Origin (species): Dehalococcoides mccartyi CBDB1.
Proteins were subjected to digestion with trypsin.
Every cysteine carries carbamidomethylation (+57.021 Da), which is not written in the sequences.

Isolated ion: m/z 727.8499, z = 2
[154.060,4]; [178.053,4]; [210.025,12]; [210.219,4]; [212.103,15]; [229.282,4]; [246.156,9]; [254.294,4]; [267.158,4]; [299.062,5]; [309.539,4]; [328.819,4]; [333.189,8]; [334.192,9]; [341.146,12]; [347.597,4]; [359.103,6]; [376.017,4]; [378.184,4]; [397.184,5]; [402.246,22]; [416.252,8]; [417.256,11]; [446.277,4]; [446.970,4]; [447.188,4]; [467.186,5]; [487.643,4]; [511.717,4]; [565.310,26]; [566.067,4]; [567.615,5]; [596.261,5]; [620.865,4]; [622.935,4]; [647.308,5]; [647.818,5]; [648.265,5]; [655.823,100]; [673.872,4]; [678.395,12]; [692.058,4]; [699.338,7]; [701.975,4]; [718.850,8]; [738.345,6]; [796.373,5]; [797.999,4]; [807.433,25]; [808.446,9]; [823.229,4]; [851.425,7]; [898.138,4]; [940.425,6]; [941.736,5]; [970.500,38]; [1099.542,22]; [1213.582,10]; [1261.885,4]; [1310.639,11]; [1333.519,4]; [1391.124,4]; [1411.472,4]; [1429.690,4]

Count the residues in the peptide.
The peptide is 13 residues long.

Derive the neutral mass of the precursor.
1453.685 Da = 2 × (m/z − 1.00728).

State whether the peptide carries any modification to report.
Nope.

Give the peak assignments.
y11^2 (655.823); y8 (970.500); y5 (565.310); y7 (807.433); y4 (402.246); y9 (1099.542); internal-PN (212.103); internal-PNE (341.146); y6 (678.395); y11 (1310.639); y10 (1213.582); y2 (246.156); precursor-18^2 (718.850); y12^2 (699.338); y11-17^2 (647.308); b6 (648.265); b5-18 (467.186)

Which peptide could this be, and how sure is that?
GSPNEYEIYGVRA, confident, 99%

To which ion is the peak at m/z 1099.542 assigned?
The ion at m/z 1099.542 is y9, corresponding to the last 9 residues (EYEIYGVRA), charge 1+.

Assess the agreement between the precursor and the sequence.
+1.0 ppm, based on a calculated m/z of 727.8492.